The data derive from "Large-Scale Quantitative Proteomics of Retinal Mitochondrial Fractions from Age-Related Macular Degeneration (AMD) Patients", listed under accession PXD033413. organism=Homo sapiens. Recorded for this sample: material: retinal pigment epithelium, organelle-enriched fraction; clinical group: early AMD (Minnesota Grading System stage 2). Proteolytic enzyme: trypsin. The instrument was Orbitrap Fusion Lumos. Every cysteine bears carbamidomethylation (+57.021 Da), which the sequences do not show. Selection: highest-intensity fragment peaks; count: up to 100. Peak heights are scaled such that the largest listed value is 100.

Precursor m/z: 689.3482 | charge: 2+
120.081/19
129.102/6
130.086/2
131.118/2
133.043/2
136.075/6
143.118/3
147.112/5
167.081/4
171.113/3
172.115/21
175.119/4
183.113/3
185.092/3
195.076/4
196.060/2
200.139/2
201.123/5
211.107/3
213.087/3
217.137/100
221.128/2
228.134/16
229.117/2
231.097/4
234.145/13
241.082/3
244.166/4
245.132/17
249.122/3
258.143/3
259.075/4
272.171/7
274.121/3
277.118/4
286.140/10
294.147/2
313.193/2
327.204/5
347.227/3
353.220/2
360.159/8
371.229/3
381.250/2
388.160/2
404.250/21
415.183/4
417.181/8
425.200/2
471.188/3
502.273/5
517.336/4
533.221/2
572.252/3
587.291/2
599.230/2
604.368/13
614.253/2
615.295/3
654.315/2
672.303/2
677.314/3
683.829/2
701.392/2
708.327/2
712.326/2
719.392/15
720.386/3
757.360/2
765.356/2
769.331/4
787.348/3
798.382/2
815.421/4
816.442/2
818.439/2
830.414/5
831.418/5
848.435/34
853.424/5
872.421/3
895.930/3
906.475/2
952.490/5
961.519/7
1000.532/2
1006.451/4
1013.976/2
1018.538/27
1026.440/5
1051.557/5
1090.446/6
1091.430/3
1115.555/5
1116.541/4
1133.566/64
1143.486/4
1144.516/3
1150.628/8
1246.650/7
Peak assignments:
129.102 → y1-H2O
130.086 → y1-NH3
143.118 → GL-CO internal
147.112 → y1
171.113 → GL internal
183.113 → SI-H2O internal
201.123 → SI internal
217.137 → a2
229.117 → LN[+0.9840] internal
234.145 → y2
245.132 → b2
258.143 → SIG internal
286.140 → LN[+0.9840]G internal
347.227 → y3
360.159 → b3
371.229 → SIGL internal
404.250 → y4
415.183 → N[+0.9840]GLE internal
417.181 → b4
517.336 → y5
604.368 → y6
719.392 → y7
831.418 → y8-NH3
848.435 → y8
961.519 → y9
1000.532 → y10-H2O
1018.538 → y10
1115.555 → y11-H2O
1116.541 → y11-NH3
1133.566 → y11
1246.650 → y12
Ranked matches:
1. MLN[+0.9840]GLEDSIGLSK (prob. 0.99)
Modifications: deamidation on N3 | Formula: C58H100N14O22S | Calculated mass: 1376.6857 Da | Precursor mass error: -2.8 ppm | Bond coverage: 12 of 12 | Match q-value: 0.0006 | Protein: Leucine-rich PPR motif-containing protein, mitochondrial (LRPPRC, P42704) | Location: 1164-1176 | Species: Homo sapiens